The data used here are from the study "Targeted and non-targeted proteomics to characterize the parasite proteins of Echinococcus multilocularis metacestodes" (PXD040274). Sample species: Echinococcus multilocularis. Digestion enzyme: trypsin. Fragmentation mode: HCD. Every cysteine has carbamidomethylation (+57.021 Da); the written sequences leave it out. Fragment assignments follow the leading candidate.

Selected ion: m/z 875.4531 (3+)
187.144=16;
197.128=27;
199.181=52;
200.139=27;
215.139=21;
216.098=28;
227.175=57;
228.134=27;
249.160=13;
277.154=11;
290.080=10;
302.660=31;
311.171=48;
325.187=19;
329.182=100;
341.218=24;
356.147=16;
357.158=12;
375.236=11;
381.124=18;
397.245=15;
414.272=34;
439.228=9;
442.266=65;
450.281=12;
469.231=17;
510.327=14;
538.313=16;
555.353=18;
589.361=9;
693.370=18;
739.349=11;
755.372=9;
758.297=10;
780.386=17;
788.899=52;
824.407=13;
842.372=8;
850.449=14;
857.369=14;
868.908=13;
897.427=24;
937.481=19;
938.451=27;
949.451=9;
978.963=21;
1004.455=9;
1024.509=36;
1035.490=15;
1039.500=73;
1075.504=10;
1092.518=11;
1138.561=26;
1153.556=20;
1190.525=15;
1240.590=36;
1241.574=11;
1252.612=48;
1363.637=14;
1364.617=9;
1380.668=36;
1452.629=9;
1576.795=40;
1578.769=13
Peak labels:
ion	m/z
y3 +FKR	450.28
y5 +NE	693.37
y6 +M	824.41
y7 +N	938.45
y8 +T	1039.50
y9 +V	1138.56
y10 +N	1252.61
y11 +Q	1380.67
y13 +PV	1576.80
y13^2	788.90
y14^2 +C	868.91
y15^2 +G	897.43
y16^2 +Y	978.96
y17^2 +L	1035.49
b2 +IT	215.14
b3 +N	329.18
b4 +L	442.27
b5 +I	555.35
y11-17	1363.64
y13-17^2	780.39
b2-18	197.13
b3-18	311.17
a2	187.14
a4	414.27
int. LI-28	199.18
int. NL-28	200.14
int. TN	216.10
int. LI	227.18
int. NL	228.13
int. LY-28	249.16
int. LY	277.15
int. PVQ	325.19
int. NLI	341.22
int. CPV	357.16
int. YGC	381.12
int. PVQN	439.23
Best match: ITNLILYGCPVQNVTNMNEFKR
Conf.: near certain
Modifications: only the fixed ones
Elemental formula: C115H186N32O34S2
Theoretical neutral mass: 2623.3251 Da
Backbone bonds with an ion: 16 of 21
Taxon: Echinococcus multilocularis
Neutral mass: 2623.337 Da